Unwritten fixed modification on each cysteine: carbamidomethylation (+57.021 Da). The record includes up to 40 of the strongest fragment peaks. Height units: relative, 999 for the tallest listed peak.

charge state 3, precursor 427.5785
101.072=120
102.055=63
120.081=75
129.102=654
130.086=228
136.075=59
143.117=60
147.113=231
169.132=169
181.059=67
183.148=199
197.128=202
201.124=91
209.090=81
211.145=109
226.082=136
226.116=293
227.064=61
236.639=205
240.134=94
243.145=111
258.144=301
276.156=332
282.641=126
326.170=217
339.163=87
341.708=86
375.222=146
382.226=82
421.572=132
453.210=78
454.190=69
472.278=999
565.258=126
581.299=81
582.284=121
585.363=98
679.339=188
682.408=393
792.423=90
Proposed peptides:
1) QDLNKPLPVEK (0.99)
Modified residues: none
Calculated monoisotopic mass: 1279.7136 Da
Mass error: +0.1 ppm
Cleavages seen: 6 of 10
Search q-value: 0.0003
From protein: ATP synthase subunit alpha (atpA, P37808)
Taxon: Bacillus subtilis
Precursor neutral mass: 1279.714 Da
Peak annotations:
101.072=120 a_1
102.055=63 immonium E
120.081=75 n/a
129.102=654 y_1-H2O
130.086=228 y_1-NH3
136.075=59 n/a
143.117=60 n/a
147.113=231 y_1
169.132=169 internal PV-CO
181.059=67 n/a
183.148=199 internal PL-CO
197.128=202 internal PV
201.124=91 n/a
209.090=81 n/a
211.145=109 internal PL
226.082=136 b_2-H2O
226.116=293 n/a
227.064=61 b_2-NH3
236.639=205 y_4²⁺
240.134=94 n/a
243.145=111 internal NK
258.144=301 y_2-H2O
276.156=332 y_2
282.641=126 n/a
326.170=217 internal PVE
339.163=87 b_3-H2O
341.708=86 y_6²⁺
375.222=146 y_3
382.226=82 n/a
421.572=132 prec-H2O³⁺
453.210=78 b_4-H2O
454.190=69 b_4-NH3
472.278=999 y_4
565.258=126 n/a
581.299=81 b_5-H2O
582.284=121 b_5-NH3
585.363=98 y_5
679.339=188 b_6-NH3
682.408=393 y_6
792.423=90 b_7-NH3

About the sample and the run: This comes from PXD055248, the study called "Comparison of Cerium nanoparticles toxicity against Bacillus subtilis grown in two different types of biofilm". The biological material was derived from Bacillus subtilis. Conditions of this sample: strain: NCIB3610. Digestion of the proteins employed trypsin. The measurements were made on Q Exactive.